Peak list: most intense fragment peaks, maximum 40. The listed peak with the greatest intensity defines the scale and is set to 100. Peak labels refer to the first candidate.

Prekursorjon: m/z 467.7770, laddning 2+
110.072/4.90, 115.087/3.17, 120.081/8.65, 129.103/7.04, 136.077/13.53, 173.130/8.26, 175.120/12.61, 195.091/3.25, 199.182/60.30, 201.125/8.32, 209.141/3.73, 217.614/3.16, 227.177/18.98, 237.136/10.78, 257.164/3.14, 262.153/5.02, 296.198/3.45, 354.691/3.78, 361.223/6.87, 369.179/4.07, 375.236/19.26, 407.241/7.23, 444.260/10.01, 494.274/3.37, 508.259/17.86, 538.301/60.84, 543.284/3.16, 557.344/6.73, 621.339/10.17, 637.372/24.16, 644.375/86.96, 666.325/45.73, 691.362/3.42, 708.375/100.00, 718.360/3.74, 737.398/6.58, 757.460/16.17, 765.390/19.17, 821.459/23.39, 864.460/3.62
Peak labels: 175.120 y1 +R, 262.153 y2 +S, 361.223 y3 +V, 508.259 y4 +M(+15.99), 621.339 y5 +L, 708.375 y6 +S, 354.691 y6^2+, 821.459 y7 +L, 227.177 b2 +IL, 444.260 y4-CH4SO, 557.344 y5-CH4SO, 644.375 y6-CH4SO, 757.460 y7-CH4SO, 296.198 b3-H2O, 199.182 a2
Plausible peptides: {"ILSLM(+15.99)VSR": "near certain"}
Modified residues: oxidation on M5
Formula: C40H75N11O12S
Theoretical neutral mass: 933.5317 Da
Error: +8.2 ppm
Intensity explained: 58%
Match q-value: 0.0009
Protein match: Transcription termination/antitermination protein NusG (nusG, A0A4P6HJ88)
Residues: 117-124
Measured neutral mass: 933.539 Da
Probably mixed in: HVGLSGDVVYTVR (3+, m/z 467.92): 237.136 b2, 375.236 y3, 407.241 b4, 494.274 b5, 538.301 y4, 637.372 y5, 666.325 b7, 765.390 b8, 864.460 b9

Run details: Mid-exponential cells pelleted, sonicated, reduced (DTT), urea-denatured, acrylamide-alkylated, protein aggregation capture on magnetic beads, on-bead trypsin digestion, C8 cleanup; label-free nLC-MS/MS on Orbitrap Exploris 480. Experimental condition: material: cells; genotype: wild type; treatment: electron donor: ethanol; dose: 20 mM; medium: sulfate basal medium with cobalt and vitamin B12; time: mid-exponential phase. Digestion enzyme: trypsin. Spectra were acquired by HCD fragmentation; the instrument was Orbitrap Exploris 480.